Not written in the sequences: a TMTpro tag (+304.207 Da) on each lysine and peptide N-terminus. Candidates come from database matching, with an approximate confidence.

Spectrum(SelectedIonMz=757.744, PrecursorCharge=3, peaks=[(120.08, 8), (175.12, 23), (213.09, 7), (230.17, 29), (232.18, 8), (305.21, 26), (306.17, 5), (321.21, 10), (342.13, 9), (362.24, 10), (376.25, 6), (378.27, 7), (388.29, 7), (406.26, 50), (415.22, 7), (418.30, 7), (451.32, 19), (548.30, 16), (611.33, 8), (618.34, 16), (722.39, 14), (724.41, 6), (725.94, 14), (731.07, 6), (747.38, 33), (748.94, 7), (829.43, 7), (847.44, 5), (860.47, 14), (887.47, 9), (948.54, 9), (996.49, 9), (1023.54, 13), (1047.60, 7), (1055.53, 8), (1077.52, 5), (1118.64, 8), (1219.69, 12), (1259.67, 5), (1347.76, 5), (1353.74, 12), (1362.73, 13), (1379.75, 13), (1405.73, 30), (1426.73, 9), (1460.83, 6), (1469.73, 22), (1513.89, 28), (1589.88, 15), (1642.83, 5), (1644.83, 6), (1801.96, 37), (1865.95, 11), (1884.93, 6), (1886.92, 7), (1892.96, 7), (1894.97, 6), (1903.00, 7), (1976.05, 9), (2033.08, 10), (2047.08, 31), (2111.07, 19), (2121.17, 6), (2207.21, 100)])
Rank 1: TPDELQTAVEEM(+15.99)KR, strong, 90%
Molecular formula: C84[13C]14H165N21[15N]4O33S
Calculated monoisotopic mass: 2270.2073 Da
Protein: Dystrophin (Dmd, P11531)
Protein positions: 1191-1204
Taxon: Mus musculus
Measured neutral mass: 2270.210 Da
Order not shown by the fragments: P2-D3, Q6-V9, E10-K13
Ions assigned: b1 = 406.26 | y13-64 = 1801.96 | b4 = 747.38 | intact tag = 305.21 | y1 = 175.12 | b3 = 618.34 | y11-64 = 1589.88 | b5 = 860.47 | y8-64 = 1219.69 | y13 = 1865.95 | y5-64 = 948.54 | y7-64 = 1118.64 | y6-64 = 1047.60 | a1 = 378.27 | y10-64 = 1460.83 | b9 = 1259.67

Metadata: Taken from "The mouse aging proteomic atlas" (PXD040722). The sample was prepared from Mus musculus. Proteins were digested with trypsin. Acquisition was done on Orbitrap Fusion Lumos.